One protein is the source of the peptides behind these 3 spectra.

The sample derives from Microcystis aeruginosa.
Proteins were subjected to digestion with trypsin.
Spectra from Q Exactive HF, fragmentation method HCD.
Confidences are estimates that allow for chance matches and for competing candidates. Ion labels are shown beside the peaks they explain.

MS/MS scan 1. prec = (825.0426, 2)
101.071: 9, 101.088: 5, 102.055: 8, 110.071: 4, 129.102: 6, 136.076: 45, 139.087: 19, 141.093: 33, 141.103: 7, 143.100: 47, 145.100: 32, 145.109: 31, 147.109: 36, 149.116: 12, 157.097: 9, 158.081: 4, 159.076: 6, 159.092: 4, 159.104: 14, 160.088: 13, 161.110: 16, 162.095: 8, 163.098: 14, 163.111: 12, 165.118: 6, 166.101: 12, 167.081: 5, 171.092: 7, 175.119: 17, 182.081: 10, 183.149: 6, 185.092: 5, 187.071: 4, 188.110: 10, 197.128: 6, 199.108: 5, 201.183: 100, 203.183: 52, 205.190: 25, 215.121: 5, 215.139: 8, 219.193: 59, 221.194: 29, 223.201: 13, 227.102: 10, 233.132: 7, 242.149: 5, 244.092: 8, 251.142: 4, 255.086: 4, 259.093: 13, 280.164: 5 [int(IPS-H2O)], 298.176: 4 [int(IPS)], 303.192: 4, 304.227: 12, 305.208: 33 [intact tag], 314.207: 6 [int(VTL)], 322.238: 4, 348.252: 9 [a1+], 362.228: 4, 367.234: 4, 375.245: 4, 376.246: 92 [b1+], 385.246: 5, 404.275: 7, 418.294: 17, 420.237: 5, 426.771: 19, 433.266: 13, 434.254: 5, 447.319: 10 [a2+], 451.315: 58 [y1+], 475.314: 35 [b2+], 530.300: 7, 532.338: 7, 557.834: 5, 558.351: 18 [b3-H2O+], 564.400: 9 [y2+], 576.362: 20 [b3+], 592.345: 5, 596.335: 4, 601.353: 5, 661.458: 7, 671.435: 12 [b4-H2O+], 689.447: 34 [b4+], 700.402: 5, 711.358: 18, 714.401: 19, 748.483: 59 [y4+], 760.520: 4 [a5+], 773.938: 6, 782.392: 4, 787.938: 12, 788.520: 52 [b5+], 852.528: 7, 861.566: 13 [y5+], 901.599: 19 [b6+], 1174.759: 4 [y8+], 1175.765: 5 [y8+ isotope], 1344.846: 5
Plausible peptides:
1) (itraq8)-AVTLVIPSLK(itraq8)	confident

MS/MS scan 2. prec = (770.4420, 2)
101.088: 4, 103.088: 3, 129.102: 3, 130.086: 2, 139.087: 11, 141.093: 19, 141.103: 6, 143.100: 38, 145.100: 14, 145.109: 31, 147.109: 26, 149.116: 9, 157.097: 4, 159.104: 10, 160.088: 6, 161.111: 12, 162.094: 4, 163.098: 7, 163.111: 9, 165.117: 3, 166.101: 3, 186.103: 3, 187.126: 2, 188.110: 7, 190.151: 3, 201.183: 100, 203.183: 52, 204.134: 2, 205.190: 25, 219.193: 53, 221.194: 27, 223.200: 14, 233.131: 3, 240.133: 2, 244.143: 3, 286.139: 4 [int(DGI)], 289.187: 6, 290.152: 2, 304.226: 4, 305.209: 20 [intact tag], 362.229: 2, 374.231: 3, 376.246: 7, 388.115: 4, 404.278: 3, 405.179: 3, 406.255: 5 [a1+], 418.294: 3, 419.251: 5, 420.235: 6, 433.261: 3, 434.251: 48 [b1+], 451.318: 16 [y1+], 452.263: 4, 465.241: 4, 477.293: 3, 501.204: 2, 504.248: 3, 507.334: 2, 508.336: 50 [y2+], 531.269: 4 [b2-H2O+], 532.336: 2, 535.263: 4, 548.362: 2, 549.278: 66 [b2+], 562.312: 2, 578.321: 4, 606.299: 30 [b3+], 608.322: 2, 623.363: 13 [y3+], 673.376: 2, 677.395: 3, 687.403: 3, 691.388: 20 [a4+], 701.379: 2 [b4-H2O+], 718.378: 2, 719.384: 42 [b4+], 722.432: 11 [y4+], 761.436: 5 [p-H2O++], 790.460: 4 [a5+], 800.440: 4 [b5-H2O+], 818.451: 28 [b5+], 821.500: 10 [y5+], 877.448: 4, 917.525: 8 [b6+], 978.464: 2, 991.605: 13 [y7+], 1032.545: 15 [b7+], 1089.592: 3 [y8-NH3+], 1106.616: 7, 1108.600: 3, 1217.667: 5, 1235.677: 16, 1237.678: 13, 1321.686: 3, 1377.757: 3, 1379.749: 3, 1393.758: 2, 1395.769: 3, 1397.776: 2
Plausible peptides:
1) (itraq8)-EDGIVVDGK(itraq8)	confident

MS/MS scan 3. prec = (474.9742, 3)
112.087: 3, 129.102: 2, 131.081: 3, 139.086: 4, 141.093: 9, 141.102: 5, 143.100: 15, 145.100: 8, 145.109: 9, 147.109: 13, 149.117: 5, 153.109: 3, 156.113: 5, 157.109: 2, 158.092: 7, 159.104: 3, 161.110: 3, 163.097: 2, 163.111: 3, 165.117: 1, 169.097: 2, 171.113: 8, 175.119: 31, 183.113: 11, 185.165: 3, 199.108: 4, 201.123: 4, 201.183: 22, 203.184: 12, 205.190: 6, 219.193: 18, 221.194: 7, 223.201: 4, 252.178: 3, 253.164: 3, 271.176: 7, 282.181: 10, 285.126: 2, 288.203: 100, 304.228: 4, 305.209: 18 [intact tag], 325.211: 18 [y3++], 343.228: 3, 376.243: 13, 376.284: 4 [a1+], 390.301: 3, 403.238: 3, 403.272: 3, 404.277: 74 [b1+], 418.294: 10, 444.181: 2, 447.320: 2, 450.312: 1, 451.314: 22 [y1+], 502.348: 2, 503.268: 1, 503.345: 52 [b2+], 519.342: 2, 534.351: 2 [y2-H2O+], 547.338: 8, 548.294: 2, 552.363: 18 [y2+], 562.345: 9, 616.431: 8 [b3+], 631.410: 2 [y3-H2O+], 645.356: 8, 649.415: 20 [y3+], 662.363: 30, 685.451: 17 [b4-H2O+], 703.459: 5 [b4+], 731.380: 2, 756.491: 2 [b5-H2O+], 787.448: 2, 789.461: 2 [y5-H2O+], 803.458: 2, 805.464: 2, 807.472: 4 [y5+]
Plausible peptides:
1) (itraq8)-VVISAPTK(itraq8)	confident

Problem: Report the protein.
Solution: Glyceraldehyde-3-phosphate dehydrogenase (MAE_34890, B0JMM6).

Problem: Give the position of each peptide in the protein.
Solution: EDGIVVDGK (63-71), VVISAPTK (118-125), AVTLVIPSLK (219-228).

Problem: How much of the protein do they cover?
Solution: Covered: 27 of 344 residues = 8%.